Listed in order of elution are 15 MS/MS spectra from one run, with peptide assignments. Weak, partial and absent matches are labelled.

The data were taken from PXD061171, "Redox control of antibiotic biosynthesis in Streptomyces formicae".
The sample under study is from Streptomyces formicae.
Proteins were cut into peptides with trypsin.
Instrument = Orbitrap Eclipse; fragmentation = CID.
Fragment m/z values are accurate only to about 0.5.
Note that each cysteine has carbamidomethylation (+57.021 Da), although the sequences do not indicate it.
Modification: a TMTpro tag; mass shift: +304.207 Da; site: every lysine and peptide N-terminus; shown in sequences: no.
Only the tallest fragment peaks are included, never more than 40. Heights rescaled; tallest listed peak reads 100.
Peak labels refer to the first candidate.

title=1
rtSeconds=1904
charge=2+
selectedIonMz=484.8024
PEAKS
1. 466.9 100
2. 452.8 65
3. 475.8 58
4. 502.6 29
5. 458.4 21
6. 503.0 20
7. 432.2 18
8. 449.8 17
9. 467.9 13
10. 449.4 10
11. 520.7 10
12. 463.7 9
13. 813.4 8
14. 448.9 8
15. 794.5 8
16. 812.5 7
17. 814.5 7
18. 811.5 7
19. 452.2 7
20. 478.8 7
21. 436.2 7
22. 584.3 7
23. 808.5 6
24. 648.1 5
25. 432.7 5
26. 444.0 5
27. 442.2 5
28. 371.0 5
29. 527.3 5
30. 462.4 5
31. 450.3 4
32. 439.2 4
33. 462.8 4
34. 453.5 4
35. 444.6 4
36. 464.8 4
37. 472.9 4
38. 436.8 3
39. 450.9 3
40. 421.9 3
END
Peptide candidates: unknown

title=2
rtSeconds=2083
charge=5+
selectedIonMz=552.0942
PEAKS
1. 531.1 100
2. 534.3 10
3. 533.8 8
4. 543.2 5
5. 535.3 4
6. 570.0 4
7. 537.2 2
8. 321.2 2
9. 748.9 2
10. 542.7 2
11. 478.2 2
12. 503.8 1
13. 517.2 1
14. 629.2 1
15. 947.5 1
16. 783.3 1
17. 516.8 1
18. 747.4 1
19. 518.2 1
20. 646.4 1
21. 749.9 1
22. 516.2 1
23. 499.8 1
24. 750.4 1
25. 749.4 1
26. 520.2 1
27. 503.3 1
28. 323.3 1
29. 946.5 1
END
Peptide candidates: no confident match

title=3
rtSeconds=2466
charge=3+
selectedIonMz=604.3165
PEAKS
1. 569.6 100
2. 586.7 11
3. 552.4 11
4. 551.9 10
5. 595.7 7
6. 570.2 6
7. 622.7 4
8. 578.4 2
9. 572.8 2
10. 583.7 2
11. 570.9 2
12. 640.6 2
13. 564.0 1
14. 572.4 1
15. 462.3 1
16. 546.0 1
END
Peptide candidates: no confident match

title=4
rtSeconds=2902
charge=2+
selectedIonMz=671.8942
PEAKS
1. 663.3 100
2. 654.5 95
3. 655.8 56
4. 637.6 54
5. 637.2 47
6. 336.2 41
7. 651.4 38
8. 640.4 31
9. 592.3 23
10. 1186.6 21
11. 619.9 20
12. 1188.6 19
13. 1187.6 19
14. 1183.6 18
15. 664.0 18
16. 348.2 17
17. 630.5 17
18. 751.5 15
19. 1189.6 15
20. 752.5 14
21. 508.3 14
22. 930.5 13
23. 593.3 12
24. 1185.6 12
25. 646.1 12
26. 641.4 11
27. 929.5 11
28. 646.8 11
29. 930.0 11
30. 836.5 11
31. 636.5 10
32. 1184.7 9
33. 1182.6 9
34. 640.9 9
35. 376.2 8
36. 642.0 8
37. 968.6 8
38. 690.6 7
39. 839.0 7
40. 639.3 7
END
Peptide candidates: no reliable match

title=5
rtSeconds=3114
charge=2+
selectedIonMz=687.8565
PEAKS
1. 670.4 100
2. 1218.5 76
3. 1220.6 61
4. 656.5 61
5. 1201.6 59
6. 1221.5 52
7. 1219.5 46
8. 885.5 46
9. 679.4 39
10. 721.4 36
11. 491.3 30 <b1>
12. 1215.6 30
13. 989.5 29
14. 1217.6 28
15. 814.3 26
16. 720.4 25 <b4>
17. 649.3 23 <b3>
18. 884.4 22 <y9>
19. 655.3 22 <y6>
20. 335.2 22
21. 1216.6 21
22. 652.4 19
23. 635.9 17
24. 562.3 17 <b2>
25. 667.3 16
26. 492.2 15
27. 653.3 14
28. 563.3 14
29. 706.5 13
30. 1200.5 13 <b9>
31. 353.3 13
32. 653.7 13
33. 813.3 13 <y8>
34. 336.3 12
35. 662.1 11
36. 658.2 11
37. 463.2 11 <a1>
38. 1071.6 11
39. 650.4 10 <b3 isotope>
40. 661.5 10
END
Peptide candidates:
1. WASAPGNPDR [75%]

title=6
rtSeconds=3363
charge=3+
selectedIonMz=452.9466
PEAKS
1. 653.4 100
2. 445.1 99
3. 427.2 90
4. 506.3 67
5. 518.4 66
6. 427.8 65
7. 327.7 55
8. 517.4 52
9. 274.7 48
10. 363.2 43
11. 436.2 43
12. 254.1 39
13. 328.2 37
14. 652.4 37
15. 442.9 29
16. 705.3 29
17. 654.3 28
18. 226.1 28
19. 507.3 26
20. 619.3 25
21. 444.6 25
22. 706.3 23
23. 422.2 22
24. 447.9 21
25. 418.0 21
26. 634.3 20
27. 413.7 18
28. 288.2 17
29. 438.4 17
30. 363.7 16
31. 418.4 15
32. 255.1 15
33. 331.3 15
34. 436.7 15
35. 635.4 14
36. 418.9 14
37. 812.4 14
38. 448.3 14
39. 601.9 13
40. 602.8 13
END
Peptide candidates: unidentified

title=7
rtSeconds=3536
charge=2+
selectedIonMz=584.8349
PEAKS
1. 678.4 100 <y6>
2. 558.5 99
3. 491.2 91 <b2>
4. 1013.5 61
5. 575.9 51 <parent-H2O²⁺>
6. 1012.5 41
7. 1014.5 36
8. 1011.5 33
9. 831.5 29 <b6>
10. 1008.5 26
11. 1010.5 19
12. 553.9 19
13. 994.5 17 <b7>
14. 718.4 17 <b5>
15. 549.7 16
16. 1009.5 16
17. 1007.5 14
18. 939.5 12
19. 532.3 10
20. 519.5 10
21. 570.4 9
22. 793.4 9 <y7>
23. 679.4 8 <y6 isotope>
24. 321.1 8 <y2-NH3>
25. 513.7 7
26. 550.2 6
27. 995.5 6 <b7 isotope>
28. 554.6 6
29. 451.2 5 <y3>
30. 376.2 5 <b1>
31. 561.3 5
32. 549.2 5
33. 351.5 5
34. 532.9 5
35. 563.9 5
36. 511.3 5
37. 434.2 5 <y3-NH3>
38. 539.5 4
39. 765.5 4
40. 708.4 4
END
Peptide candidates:
1. ADGGLLYR [90%]
Elemental formula: C46[13C]7H86N12[15N]2O15 | Bond coverage: 5 of 7 | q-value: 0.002 | From protein: Putative secreted protein (KY5_7005c, A0A291QKN4)

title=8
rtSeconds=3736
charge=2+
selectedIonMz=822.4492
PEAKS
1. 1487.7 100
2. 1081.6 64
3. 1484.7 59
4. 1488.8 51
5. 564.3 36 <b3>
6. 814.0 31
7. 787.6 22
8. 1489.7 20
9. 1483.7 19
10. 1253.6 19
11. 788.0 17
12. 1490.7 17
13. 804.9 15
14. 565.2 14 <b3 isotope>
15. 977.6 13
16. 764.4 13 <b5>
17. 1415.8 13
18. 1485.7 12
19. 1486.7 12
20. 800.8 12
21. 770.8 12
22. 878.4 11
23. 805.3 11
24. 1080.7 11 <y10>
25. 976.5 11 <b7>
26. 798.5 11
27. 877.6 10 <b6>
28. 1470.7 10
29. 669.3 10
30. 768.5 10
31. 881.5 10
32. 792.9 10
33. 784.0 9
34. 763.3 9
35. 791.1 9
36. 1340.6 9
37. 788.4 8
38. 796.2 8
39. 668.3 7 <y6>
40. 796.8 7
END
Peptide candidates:
1. SGDTVLVSSGVYR [60%]

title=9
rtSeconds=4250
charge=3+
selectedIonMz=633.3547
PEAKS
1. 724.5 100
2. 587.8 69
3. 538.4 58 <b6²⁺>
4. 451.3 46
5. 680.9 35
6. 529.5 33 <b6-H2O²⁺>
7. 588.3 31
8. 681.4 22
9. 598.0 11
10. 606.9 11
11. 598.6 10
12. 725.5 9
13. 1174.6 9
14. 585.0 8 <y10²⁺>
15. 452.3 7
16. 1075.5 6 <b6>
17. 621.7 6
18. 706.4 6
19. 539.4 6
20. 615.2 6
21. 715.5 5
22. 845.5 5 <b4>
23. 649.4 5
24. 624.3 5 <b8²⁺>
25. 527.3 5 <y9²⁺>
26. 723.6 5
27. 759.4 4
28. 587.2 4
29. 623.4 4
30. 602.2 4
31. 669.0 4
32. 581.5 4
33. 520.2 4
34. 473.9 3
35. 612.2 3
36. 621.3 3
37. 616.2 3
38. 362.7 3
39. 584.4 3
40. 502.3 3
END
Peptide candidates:
1. RLRDTEATHIEPR [35%]

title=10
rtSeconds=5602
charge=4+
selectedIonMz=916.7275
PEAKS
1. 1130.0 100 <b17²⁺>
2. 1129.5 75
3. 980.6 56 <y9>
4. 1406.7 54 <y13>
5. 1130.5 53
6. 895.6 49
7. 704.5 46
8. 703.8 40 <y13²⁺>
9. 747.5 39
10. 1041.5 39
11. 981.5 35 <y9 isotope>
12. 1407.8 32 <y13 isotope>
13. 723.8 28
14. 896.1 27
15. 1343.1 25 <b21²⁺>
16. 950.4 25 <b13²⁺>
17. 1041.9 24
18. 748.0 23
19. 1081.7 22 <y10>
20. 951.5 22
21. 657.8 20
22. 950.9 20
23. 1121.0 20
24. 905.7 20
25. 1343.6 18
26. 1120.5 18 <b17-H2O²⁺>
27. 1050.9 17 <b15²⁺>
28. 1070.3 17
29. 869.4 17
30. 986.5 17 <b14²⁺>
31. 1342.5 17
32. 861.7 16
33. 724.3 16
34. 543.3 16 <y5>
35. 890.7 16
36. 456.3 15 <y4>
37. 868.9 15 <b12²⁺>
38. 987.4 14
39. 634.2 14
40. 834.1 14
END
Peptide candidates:
1. VERPLYPFDEDAYAESAPDLTPVQLSPLAR [90%]
Elemental formula: C160[13C]7H256N38[15N]2O52 | Bond coverage: 9 of 29 | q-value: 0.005 | From protein: MlrC (KY5_0959c, A0A291Q3A4)

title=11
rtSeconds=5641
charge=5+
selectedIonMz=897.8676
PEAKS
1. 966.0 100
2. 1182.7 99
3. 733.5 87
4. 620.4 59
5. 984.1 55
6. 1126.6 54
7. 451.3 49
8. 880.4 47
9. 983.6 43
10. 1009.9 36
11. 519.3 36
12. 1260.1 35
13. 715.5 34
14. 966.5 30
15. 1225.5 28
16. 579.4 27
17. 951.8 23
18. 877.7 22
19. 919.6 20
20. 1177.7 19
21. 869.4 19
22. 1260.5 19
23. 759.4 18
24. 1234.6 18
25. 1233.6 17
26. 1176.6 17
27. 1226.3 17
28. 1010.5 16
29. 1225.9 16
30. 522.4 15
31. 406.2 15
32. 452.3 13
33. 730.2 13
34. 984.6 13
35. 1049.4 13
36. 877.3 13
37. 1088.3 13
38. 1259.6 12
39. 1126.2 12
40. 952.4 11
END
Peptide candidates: no reliable match

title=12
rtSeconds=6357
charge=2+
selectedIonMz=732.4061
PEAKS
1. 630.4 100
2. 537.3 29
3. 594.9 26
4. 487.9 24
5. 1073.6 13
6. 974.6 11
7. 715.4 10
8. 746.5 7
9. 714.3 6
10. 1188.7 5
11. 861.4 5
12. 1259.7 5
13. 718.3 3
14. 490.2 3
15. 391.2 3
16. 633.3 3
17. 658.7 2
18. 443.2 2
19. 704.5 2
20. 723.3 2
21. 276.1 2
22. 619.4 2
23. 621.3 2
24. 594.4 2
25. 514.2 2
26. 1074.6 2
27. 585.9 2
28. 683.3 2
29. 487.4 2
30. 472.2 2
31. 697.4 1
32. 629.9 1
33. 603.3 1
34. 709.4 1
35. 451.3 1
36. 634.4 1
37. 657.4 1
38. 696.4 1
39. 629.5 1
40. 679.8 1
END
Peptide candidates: unassigned

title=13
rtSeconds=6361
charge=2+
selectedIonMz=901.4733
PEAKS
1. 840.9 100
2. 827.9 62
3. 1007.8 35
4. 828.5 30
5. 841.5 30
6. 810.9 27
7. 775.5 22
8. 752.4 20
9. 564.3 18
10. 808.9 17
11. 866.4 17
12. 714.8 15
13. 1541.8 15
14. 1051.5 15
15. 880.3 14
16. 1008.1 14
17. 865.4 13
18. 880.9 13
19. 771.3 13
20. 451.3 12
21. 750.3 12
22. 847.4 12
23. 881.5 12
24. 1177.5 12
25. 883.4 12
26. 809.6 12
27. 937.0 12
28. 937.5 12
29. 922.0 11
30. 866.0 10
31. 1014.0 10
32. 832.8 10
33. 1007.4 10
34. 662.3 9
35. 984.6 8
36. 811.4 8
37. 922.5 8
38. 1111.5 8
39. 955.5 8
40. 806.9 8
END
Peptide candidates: unknown

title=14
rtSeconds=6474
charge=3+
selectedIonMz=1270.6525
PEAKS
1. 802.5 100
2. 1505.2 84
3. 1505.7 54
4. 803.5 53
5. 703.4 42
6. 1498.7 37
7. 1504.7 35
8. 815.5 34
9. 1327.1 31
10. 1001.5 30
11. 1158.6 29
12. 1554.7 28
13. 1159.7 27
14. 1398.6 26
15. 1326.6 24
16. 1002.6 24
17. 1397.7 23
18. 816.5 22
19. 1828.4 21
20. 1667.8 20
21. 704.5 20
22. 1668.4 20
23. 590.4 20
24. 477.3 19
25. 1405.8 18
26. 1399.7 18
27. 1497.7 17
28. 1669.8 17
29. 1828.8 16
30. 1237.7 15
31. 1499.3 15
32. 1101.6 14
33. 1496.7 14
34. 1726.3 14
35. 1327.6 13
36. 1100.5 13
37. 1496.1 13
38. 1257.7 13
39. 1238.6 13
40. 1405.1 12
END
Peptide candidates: unassigned

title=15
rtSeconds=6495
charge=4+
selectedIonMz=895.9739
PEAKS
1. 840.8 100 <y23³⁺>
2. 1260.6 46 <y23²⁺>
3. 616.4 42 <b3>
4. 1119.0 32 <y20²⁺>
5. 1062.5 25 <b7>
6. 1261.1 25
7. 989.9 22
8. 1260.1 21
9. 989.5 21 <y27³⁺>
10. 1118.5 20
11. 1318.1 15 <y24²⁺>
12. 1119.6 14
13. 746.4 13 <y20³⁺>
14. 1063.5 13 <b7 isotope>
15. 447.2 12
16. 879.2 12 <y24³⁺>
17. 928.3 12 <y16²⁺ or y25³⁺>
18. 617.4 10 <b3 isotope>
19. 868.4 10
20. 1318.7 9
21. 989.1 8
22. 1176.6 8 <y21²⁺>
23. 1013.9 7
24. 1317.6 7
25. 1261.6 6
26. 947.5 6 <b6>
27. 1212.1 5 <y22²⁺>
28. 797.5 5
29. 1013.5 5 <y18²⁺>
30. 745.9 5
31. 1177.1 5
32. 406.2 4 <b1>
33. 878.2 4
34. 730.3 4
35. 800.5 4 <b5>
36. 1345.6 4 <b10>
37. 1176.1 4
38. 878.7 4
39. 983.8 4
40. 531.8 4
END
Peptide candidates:
1. TPLPSFDPADPLGIDDLLDPEDLAIRDTVR [90%]
Elemental formula: C153[13C]7H255N37[15N]2O53 | Bond coverage: 9 of 29 | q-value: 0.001 | From protein: Glutaryl-CoA dehydrogenase (KY5_1637c, A0A291Q586)